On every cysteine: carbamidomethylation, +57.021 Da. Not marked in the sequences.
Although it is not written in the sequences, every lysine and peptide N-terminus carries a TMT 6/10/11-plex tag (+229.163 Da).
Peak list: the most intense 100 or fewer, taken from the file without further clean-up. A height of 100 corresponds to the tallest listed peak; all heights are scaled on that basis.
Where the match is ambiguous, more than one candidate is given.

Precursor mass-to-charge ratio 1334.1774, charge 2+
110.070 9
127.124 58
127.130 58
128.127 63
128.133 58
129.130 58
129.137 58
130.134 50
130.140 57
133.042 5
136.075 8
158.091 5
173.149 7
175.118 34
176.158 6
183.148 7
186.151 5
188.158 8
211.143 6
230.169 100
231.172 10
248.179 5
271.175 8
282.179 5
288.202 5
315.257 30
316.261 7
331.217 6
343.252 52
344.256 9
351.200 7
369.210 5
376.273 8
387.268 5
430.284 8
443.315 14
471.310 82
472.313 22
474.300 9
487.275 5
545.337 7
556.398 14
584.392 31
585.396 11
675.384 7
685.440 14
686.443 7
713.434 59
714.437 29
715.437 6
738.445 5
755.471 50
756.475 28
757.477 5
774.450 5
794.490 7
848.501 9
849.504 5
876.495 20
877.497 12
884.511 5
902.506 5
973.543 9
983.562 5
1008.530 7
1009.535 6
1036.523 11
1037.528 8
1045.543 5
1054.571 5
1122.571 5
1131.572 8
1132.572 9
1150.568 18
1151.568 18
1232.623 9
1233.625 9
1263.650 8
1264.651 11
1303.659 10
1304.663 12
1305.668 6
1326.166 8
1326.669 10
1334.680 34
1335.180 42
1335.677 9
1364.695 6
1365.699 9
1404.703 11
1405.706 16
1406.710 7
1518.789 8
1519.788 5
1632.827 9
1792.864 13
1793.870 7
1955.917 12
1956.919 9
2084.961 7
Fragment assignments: 230.169 is cleaved tag; 471.310 is b2; 128.127 is tag reporter; 713.434 is b4; 128.133 is tag reporter; 129.130 is tag reporter; 129.137 is tag reporter; 127.130 is tag reporter; 127.124 is tag reporter; 130.140 is tag reporter; 343.252 is b1; 755.471 is y7; 130.134 is tag reporter; 175.118 is y1; 584.392 is b3; 315.257 is a1; 714.437 is b4 isotope; 756.475 is y7 isotope; 472.313 is b2 isotope; 876.495 is b5; 1150.568 is b7; 1151.568 is b7 isotope; 1405.706 is y13 isotope; 556.398 is a3; 685.440 is a4; 443.315 is a2; 1304.663 is y12 isotope; 877.497 is b5 isotope; 1036.523 is b6; 1264.651 is b8 isotope; 585.396 is b3 isotope; 1404.703 is y13; 1303.659 is y12; 231.172 is cleaved tag isotope; 474.300 is y4; 1132.572 is y10 isotope; 1232.623 is y11; 848.501 is a5; 1233.625 is y11 isotope; 1365.699 is b9 isotope; 344.256 is b1 isotope; 1263.650 is b8; 1037.528 is b6 isotope; 136.075 is Y immonium; 271.175 is y2-NH3; 1131.572 is y10; 545.337 is y5; 686.443 is a4 isotope; 316.261 is a1 isotope; 1008.530 is a6; 183.148 is PL-CO internal; 1406.710 is y13 2nd isotope; 1009.535 is a6 isotope; 1305.668 is y12 2nd isotope; 715.437 is b4 2nd isotope; 211.143 is PL internal; 1364.695 is b9; 884.511 is y8; 288.202 is y2; 133.042 is C(cam) immonium; 738.445 is y7-NH3; 282.179 is PLA internal; 849.504 is a5 isotope; 369.210 is PLAS internal; 158.091 is y1-NH3; 757.477 is y7 2nd isotope; 1122.571 is a7; 387.268 is y3
Putative IDs:
1) LQLEYCNLTATSCEPLASVLR [99%]
PTMs: only the fixed ones; Mass error: -7.8 ppm; Matched intensity: 83%; Bonds covered: 18 of 20; Stretches of unproven order: S12-C13, P15-L16

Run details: Proteins were proteolysed with trypsin. Fragmentation method: HCD.